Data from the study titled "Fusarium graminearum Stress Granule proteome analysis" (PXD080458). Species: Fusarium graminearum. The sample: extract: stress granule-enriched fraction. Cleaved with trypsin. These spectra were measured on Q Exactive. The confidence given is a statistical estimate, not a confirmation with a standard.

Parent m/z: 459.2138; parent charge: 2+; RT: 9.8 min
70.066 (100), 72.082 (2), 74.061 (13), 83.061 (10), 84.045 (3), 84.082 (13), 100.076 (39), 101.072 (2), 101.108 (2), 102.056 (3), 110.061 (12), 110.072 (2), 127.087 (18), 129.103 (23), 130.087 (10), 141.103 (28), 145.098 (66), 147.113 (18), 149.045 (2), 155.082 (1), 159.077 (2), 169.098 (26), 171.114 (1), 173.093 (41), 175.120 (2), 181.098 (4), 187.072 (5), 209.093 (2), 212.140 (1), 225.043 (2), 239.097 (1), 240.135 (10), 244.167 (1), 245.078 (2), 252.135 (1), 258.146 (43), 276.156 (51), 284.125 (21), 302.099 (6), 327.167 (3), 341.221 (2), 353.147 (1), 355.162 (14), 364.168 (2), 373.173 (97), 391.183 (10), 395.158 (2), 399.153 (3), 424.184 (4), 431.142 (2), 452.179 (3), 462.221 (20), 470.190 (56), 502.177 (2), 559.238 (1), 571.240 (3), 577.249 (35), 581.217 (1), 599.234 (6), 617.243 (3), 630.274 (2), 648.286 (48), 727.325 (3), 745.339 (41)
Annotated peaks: 147.113 -> y1 +K, 276.156 -> y2 +E, 391.183 -> y3 +D, 462.221 -> y4 +A, 577.249 -> y5 +D, 648.286 -> y6 +A, 745.339 -> y7 +P, 373.173 -> y7++, 173.093 -> b2 +AT, 129.103 -> y1-H2O, 130.087 -> y1-NH3, 258.146 -> y2-H2O, 559.238 -> y5-H2O, 630.274 -> y6-H2O, 727.325 -> y7-H2O, 364.168 -> y7-H2O++, 155.082 -> b2-H2O, 252.135 -> b3-H2O, 145.098 -> a2, 141.103 -> internal PA-CO, 159.077 -> internal AD-CO, 169.098 -> internal PA, 187.072 -> internal AD, 245.078 -> internal DE, 284.125 -> internal PAD, 302.099 -> internal DAD, 355.162 -> internal PADA, 431.142 -> internal DADE, 470.190 -> internal PADAD, 599.234 -> internal PADADE, 70.066 -> immonium P, 74.061 -> immonium T, 84.045 -> immonium E-H2O, 84.082 -> immonium K-NH3, 101.108 -> immonium K, 102.056 -> immonium E
Matches:
1. ATPADADEK (prob. 0.99)
Elemental formula: C37H60N10O17; Bonds covered: 7 of 8; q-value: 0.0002; Protein match: Ribosomal protein/NADH dehydrogenase domain-containing protein (FUG_LOCUS356263, A0A2H3FWR2); Taxon: Gibberella zeae; Precursor neutral mass: 916.413 Da; Order not fixed by the main ion series: A1-T2